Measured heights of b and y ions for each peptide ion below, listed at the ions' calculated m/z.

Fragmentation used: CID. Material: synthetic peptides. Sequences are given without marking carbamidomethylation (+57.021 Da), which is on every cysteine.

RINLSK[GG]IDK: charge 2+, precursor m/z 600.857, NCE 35
249.163(2%) <b4++>|262.140(37%) <y2+>|270.192(4%) <b2+>|375.224(20%) <y3+>|384.235(9%) <b3+>|
409.243(2%) <y6++>|413.748(8%) <b6++>|466.264(1%) <y7++>|470.290(21%) <b7++>|497.319(38%) <b4+>|
522.806(7%) <y8++>|527.804(23%) <b8++>|584.352(55%) <b5+>|617.362(9%) <y4+>|704.394(12%) <y5+>|
817.478(7%) <y6+>|826.489(43%) <b6+>|931.521(6%) <y7+>|939.573(78%) <b7+>|1044.605(5%) <y8+>|
1054.600(100%) <b8+>

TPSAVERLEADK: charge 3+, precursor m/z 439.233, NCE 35
147.113(2%) <y1+>|199.108(12%) <b2+>|333.177(2%) <y3+>|357.177(1%) <b4+>|366.206(2%) <y6++>|
427.740(2%) <b8++>|430.727(6%) <y7++>|480.261(14%) <y8++>|492.261(2%) <b9++>|515.780(9%) <y9++>|
559.296(100%) <y10++>|585.288(10%) <b6+>|607.822(29%) <y11++>

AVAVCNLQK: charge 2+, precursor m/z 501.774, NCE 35
147.113(4%) <y1+>|171.113(22%) <b2+>|242.150(23%) <b3+>|275.171(5%) <y2+>|341.218(20%) <b4+>|
381.202(2%) <y6++>|388.255(2%) <y3+>|416.721(73%) <y7++>|466.255(6%) <y8++>|662.329(62%) <y5+>|
728.376(8%) <b7+>|761.397(37%) <y6+>|832.435(100%) <y7+>|856.435(27%) <b8+>

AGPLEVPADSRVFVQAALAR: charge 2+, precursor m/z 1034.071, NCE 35
339.203(1%) <b4+>|430.277(2%) <y4+>|468.245(4%) <b5+>|501.314(2%) <y5+>|565.843(1%) <y10++>|
567.314(10%) <b6+>|609.359(100%) <y11++>|629.373(4%) <y6+>|666.873(2%) <y12++>|728.441(4%) <y7+>|
735.404(3%) <b8+>|750.918(9%) <y14++>|783.917(2%) <b15++>|800.452(58%) <y15++>|819.436(2%) <b16++>|
850.430(9%) <b9+>|854.954(2%) <b17++>|864.973(2%) <y16++>|875.510(7%) <y8+>|911.497(2%) <b18++>|
921.515(2%) <y17++>|947.015(1%) <b19++>|970.042(4%) <y18++>|974.578(11%) <y9+>|998.552(4%) <y19++>|
1093.564(3%) <b11+>|1192.632(2%) <b12+>|1217.711(45%) <y11+>|1332.738(1%) <y12+>|1339.700(1%) <b13+>|
1438.769(2%) <b14+>|1500.828(4%) <y14+>|1566.828(2%) <b15+>|1708.902(1%) <b17+>|1893.023(6%) <b19+>

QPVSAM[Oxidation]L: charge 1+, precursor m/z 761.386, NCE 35
279.137(79%) <y2+>|325.187(21%) <b3+>|350.174(18%) <y3+>|412.219(6%) <b4+>|437.206(100%) <y4+>|
483.256(24%) <b5+>|536.275(48%) <y5+>|630.292(39%) <b6+>|633.328(12%) <y6+>

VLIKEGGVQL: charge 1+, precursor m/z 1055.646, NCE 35
326.244(2%) <b3+>|454.339(6%) <b4+>|473.272(1%) <y5+>|583.381(32%) <b5+>|602.314(6%) <y6+>|
640.403(10%) <b6+>|697.424(18%) <b7+>|730.409(47%) <y7+>|796.493(100%) <b8+>|843.493(28%) <y8+>|
924.551(89%) <b9+>|956.578(2%) <y9+>